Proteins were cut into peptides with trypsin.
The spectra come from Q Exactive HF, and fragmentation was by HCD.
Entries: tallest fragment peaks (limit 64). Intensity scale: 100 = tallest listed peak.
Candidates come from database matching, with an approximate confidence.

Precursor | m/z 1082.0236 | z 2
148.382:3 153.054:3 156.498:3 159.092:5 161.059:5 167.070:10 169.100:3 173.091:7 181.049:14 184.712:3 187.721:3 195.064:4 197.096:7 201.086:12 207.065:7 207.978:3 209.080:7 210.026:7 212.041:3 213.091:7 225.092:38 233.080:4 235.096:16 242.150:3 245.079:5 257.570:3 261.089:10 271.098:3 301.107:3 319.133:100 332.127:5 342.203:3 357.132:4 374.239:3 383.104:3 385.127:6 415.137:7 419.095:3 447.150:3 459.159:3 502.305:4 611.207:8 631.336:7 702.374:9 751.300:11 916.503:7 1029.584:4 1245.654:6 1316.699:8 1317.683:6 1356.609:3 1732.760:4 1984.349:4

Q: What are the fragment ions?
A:
374.24,y3 +QVK
502.31,y4 +Q
631.34,y5 +E
702.37,y6 +A
916.50,y8 +TL
1029.58,y9 +L
1245.65,y11 +SE
1316.70,y12 +A
201.09,b2 +AE
332.13,b3 +M
173.09,a2

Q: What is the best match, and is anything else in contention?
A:
1. AEMEADSLASELTLAEQQVK | 0.99

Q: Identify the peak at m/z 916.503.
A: The ion observed at m/z 916.503 is y8. It represents the last 8 residues (TLAEQQVK), charge 1+.

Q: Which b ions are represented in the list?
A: b2 and b3.

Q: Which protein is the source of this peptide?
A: Structural maintenance of chromosomes protein 4 (SMC4, Q12267), residues 896 to 915.